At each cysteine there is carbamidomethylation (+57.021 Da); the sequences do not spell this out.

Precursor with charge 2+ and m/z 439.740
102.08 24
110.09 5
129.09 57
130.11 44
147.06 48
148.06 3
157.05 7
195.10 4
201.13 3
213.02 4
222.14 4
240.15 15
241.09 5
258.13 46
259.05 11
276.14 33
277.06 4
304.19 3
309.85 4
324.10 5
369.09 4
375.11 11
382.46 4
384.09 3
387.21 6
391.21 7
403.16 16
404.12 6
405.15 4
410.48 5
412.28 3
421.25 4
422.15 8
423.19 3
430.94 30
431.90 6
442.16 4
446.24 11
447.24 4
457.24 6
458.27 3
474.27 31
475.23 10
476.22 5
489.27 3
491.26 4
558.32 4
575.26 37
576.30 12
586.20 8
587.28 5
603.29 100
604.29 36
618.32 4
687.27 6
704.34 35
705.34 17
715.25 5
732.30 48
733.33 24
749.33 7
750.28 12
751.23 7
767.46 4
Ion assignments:
129.09: a1
147.06: y1
258.13: y2-H2O
276.14: y2 or a2
304.19: b2
375.11: a3
387.21: y3-H2O
403.16: b3
404.12: b3 M+1
405.15: y3
430.94: parent-H2O²⁺
446.24: a4
457.24: b4-NH3
474.27: b4
475.23: b4 M+1
558.32: y5-NH3
575.26: y5
576.30: y5 M+1
586.20: b5-NH3
603.29: b5
604.29: b5 M+1
715.25: b6-NH3
732.30: b6
733.33: b6 M+1
Top hit: RFVAEEK
P(correct): 80%
Not ruled out: KM(+15.99)AQKEK, probability 15%
The evidence is split between these peptides.
Neutral mass: 877.465 Da

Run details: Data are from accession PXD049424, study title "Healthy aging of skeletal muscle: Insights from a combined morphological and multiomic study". Organism of origin: Homo sapiens. Label-free proteomic profiling of healthy human skeletal muscle biopsies from two groups, to describe molecular differences in muscle under physiological conditions. The proteomes of the two groups were compared as part of a combined morphological, transcriptomic and proteomic study. Sample conditions: material: skeletal muscle biopsy; clinical group: healthy (no neuromuscular disorder); extract: whole tissue protein lysate, tryptic digest. Cleavage enzyme: trypsin. Instrument: Orbitrap Fusion Lumos (fragmentation by HCD). Fragment tolerance: 0.5 m/z.